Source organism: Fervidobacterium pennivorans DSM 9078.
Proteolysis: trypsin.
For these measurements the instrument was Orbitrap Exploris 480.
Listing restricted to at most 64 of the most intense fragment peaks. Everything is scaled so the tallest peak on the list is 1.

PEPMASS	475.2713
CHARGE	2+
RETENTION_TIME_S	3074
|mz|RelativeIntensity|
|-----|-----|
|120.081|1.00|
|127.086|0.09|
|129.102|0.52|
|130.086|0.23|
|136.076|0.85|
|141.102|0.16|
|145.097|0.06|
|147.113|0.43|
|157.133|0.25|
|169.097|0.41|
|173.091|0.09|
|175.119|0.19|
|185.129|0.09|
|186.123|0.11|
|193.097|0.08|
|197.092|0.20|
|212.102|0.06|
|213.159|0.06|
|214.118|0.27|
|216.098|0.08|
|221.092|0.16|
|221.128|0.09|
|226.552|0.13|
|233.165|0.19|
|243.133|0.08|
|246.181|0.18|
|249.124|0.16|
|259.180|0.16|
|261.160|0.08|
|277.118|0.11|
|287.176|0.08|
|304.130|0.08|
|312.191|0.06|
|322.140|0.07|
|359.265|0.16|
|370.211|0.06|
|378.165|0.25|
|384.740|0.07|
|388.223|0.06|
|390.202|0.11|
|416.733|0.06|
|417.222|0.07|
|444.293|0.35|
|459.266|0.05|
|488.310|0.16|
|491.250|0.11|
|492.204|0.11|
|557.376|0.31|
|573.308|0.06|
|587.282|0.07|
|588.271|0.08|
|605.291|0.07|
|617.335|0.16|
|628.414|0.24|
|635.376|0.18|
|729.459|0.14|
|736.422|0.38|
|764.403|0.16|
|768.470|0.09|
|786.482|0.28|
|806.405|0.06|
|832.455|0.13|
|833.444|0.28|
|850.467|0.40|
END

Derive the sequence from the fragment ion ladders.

The precursor's neutral mass is 948.528 Da, given m/z 475.2713 and charge 2+.

y series from the C-terminal end, starting value H2O + H+ (19.018):
y1 147.113: +128.095 = K
y2 246.181: +99.068 = V
y3 359.265: +113.084 = L/I
y4 488.310: +129.045 = E
y5 635.376: +147.066 = F
y6 736.422: +101.046 = T
y7 850.467: +114.045 = N
Remaining mass between the last y ion and MH+: 99.07 = V

matched_peptide = VNTFELVK; calculated_mass = 948.528 Da. The masses do not tell L from I, so that choice is not read from the ladders.

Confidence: almost certain
What each peak is: 147.113 y1, 246.181 y2, 359.265 y3, 488.310 y4, 635.376 y5, 736.422 y6, 850.467 y7, 214.118 b2, 129.102 y1-H2O, 130.086 y1-NH3, 832.455 y7-H2O, 833.444 y7-NH3, 416.733 y7-H2O²⁺, 417.222 y7-NH3²⁺, 197.092 b2-NH3, 186.123 a2, 378.165 TFE internal, 390.202 FEL internal, 491.250 TFEL internal, 120.081 Imm-F